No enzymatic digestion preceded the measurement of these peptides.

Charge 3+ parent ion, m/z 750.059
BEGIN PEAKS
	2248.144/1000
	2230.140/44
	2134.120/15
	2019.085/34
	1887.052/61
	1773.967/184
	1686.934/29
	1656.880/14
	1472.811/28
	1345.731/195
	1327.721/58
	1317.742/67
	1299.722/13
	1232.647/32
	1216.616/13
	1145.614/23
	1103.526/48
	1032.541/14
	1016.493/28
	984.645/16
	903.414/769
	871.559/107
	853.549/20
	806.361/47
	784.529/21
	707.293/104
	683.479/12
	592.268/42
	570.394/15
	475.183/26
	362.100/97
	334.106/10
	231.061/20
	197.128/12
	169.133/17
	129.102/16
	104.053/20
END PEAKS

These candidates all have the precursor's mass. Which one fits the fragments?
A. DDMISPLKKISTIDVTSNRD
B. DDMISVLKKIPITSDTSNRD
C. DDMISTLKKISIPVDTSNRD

Selected: C, DDMISTLKKISIPVDTSNRD.

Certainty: 99%
Fragment matches: 592.268: y5, 707.293: y6, 806.361: y7, 903.414: y8, 1016.493: y9, 1103.526: y10, 1216.616: y11, 1472.811: y13, 1686.934: y15, 1773.967: y16, 1887.052: y17, 231.061: b2, 362.100: b3, 475.183: b4, 1032.541: b9, 1145.614: b10, 1232.647: b11, 1345.731: b12, 1656.880: b15, 1327.721: b12-H2O, 334.106: a3, 1317.742: a12, 2248.144: p, 169.133: int(PV-CO), 197.128: int(PV), 104.053: immonium M